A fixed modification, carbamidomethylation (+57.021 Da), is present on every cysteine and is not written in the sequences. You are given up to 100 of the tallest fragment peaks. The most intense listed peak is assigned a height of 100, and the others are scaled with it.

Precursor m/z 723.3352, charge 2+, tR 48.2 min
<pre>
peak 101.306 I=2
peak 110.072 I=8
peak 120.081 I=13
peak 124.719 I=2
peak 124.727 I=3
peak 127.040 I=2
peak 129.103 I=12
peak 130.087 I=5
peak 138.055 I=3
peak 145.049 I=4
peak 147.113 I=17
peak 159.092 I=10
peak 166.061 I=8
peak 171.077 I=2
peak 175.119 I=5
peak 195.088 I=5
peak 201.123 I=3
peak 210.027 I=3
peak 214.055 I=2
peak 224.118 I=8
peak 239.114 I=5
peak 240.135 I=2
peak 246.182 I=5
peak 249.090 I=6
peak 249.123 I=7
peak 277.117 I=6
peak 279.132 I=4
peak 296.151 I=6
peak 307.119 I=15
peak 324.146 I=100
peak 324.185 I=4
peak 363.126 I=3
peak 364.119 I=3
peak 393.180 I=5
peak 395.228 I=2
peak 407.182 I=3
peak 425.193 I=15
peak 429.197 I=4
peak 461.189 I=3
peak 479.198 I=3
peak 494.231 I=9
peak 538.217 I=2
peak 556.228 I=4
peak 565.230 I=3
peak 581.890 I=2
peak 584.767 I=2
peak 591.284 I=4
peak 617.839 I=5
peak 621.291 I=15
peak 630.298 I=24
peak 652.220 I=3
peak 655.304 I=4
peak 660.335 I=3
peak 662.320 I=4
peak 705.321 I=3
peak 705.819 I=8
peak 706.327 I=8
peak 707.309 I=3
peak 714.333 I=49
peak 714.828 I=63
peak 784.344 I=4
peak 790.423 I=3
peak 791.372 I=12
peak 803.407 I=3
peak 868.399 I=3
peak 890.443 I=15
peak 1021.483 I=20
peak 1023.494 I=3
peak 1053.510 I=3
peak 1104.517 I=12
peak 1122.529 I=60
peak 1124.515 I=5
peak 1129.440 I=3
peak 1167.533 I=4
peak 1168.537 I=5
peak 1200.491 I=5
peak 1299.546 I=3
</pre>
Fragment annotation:
110.07 → immonium H
129.10 → y1-H2O+
130.09 → y1-NH3+
147.11 → y1+
159.09 → immonium W
239.11 → HT internal
246.18 → y2+
296.15 → a2+
324.15 → b2+
407.18 → b3-H2O+
425.19 → b3+
538.22 → b4-H2O+
556.23 → b4+
565.23 → b9++
621.29 → y11-H2O++
630.30 → y11++
655.30 → b5+
714.33 → precursor-H2O++
714.83 → precursor-NH3++
784.34 → b6+
791.37 → y7+
890.44 → y8+
1021.48 → y9+
1104.52 → y10-H2O+
1122.53 → y10+
1200.49 → b10+
Interpretation: WHTMVEANCAVK [confident]
Mods: only the fixed ones | Formula: C62H96N18O18S2 | Calculated mass: 1444.6591 Da | Precursor mass error: -2.3 ppm | Matched intensity: 68% | Bond coverage: 9 of 11 | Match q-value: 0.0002 | Precursor neutral mass: 1444.656 Da | Order not fixed by the main ion series: A7-C9

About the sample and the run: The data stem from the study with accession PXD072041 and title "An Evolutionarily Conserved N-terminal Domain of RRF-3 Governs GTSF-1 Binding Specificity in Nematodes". The study covers Caenorhabditis briggsae and Pristionchus pacificus. The sample was digested using trypsin. Recorded with HCD fragmentation (instrument: Q Exactive Plus).